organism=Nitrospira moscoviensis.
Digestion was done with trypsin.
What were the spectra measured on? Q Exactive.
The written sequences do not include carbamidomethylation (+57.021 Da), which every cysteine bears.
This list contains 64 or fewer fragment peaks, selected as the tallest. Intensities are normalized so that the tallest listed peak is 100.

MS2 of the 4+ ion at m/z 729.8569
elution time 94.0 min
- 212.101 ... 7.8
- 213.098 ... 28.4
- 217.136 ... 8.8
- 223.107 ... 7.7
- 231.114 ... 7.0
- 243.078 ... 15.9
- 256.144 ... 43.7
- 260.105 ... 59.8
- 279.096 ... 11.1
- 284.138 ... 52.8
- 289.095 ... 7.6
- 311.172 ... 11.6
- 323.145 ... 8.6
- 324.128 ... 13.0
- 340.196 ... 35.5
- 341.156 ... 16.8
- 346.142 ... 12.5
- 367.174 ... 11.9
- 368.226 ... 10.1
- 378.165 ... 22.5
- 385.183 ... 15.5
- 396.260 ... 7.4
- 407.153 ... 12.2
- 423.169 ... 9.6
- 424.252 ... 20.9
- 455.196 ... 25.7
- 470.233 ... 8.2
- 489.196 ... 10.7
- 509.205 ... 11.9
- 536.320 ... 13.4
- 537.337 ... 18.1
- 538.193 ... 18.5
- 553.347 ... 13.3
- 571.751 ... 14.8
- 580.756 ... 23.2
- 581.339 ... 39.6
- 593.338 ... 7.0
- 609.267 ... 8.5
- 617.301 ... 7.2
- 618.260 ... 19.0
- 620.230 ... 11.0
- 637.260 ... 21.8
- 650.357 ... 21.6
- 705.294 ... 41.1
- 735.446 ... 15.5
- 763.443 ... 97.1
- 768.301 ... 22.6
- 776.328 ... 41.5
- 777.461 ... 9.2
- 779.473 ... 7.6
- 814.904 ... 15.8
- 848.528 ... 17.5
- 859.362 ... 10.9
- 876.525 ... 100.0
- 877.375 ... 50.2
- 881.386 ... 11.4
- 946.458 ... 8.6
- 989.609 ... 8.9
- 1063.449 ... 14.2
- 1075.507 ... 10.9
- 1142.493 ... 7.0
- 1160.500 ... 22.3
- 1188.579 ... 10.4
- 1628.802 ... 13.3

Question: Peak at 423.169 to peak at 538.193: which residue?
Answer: Gap of 115.024 observed, consistent with residue mass 115.027 for aspartate (D).

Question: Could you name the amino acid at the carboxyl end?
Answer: The residue is histidine (H).

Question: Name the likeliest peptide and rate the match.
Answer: MQYDVMIPGGKPVGGLIPWTASYNQGH
Match probability: 99%

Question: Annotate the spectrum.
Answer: 213.098 y2 | 341.156 y3 | 455.196 y4 | 618.260 y5 | 705.294 y6 | 776.328 y7 | 877.375 y8 | 1063.449 y9 | 1160.500 y10 | 580.756 y10^2+ | 260.105 b2 | 423.169 b3 | 538.193 b4 | 637.260 b5 | 768.301 b6 | 881.386 b7 | 323.145 y3-18 | 324.128 y3-17 | 859.362 y8-18 | 1142.493 y10-18 | 571.751 y10-18^2+ | 243.078 b2-17 | 620.230 b5-17 | 609.267 a5 | 212.101 internal PGG | 311.172 internal PVGG | 340.196 internal PGGK | 346.142 internal DVM | 367.174 internal PWT-18 | 378.165 internal YDV | 385.183 internal PWT | 407.153 internal QYD | 424.252 internal PVGGL | 509.205 internal YDVM | 536.320 internal PGGKPV | 537.337 internal PVGGLI

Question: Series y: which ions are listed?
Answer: y2, y3, y4, y5, y6, y7, y8, y9 and y10.

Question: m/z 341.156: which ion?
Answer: The peak at m/z 341.156 is y3: the last 3 residues (QGH), charge 1+.

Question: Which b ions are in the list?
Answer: b2, b3, b4, b5, b6 and b7.